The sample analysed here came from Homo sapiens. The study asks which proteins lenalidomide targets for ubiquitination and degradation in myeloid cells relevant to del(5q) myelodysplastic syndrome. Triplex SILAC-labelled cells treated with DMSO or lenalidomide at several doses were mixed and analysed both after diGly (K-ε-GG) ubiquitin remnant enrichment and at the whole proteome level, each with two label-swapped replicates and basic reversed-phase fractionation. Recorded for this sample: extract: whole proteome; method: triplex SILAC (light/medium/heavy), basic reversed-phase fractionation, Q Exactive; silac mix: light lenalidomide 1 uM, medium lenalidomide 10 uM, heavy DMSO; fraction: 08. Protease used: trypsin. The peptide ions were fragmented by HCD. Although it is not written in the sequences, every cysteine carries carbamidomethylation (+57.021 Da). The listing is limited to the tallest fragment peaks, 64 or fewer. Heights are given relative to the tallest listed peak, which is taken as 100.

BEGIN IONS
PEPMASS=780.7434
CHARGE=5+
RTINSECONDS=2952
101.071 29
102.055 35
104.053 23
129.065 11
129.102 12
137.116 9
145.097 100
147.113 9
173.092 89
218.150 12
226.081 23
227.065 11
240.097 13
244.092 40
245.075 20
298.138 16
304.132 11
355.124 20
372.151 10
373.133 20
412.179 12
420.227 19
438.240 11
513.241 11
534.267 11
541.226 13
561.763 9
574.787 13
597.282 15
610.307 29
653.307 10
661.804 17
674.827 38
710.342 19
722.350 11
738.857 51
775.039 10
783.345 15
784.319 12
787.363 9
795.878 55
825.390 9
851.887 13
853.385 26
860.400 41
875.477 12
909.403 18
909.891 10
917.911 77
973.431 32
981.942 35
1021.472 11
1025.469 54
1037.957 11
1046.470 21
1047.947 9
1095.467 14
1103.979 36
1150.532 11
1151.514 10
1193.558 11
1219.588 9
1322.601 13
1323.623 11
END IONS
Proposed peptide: TAMSTPHVAEPAENEQDEQDENGAEASADLRADAMAK
Match confidence: 0.99
Mods: none
Elemental formula: C156H247N47O66S2
Calculated monoisotopic mass: 3898.6858 Da
Taxon: Homo sapiens
Residues the ladder does not order: T1-A2, S4-V8, A9-E10, N14-E15, S27-D29, L30-D33, A34-M35
Assignments: imm(Q) (101.071) | imm(E) (102.055) | imm(M) (104.053) | int GA (129.065) | y(1)-H2O (129.102) | a(2) (145.097) | y(1) (147.113) | b(2) (173.092) | y(2) (218.150) | int EN-H2O (226.081) | int DE-H2O (227.065) | int EN (244.092) | int DE (245.075) | int AEP (298.138) | b(3) (304.132) | int ENE-H2O (355.124) | int NEQ (372.151) | int ENE (373.133) | int PAEN (412.179) | y(4) (420.227) | y(8)(2+) (438.240) | b(10)(2+) (513.241) | int PHVAE (534.267) | int PAENE (541.226) | b(11)(2+) (561.763) | y(11)(2+) (574.787) | b(12)(2+) (597.282) | y(12)(2+) (610.307) | b(13)(2+) (661.804) | y(13)(2+) (674.827) | y(14)(2+) (710.342) | y(15)(2+) (738.857) | b(15)(2+) (783.345) | y(16)-NH3(2+) (787.363) | y(16)(2+) (795.878) | b(8) (825.390) | y(17)-NH3(2+) (851.887) | y(17)(2+) (860.400) | y(8) (875.477) | y(18)-NH3(2+) (909.403) | y(18)(2+) (917.911) | y(19)-NH3(2+) (973.431) | y(19)(2+) (981.942) | b(10) (1025.469) | y(20)-NH3(2+) (1037.957) | y(20)(2+) (1046.470) | y(21)-NH3(2+) (1095.467) | y(21)(2+) (1103.979) | b(12) (1193.558) | b(13) (1322.601)